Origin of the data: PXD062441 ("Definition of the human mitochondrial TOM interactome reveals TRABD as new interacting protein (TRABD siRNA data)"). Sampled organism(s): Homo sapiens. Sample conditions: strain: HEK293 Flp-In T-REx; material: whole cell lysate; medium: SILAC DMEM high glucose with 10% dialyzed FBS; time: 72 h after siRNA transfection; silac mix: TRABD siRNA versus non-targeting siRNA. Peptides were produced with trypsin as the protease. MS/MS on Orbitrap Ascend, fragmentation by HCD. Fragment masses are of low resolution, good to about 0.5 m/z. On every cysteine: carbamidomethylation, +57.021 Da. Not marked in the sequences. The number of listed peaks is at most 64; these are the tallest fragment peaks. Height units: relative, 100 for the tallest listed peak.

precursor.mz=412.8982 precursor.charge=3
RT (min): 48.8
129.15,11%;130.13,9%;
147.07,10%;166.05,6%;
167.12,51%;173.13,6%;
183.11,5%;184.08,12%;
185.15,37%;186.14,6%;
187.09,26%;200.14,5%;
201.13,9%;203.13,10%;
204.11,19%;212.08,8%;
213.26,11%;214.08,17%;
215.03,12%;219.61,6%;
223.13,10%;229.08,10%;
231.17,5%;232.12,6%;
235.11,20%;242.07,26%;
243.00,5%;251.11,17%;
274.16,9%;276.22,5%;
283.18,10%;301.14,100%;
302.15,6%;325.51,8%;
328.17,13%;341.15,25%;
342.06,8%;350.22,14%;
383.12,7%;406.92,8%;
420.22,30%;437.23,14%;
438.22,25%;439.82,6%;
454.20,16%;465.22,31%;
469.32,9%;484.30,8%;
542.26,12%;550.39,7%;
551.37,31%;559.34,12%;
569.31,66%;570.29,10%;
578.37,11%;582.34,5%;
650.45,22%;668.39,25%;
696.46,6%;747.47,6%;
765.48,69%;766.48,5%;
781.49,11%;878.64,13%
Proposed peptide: HLFAILGGSEGK(+8.01) (90%); else QMVIDVLHPGK (5%)
More than one sequence is compatible with the scan.
Modified residues: a heavy SILAC label on K12
Elemental formula: C50[13C]6H89N13[15N]2O16
Calculated mass: 1235.6754 Da
Mass error: -2.1 ppm
Source protein: Stalled ribosome sensor GCN1 (GCN1, Q92616)
Protein positions: 341-352
Observed mass: 1235.673 Da
Stretches of unproven order: G7-S9, G11-K12
Peak assignments for the leading candidate:
ion	m/z
y2	212.08
a2	223.13
b4(2+)	235.11
b2	251.11
y7(2+)	328.17
y3	341.15
precursor-H2O(3+)	406.92
y9(2+)	420.22
b9-H2O(2+)	439.82
b4	469.32
y6	542.26
y11(2+)	550.39
b5	582.34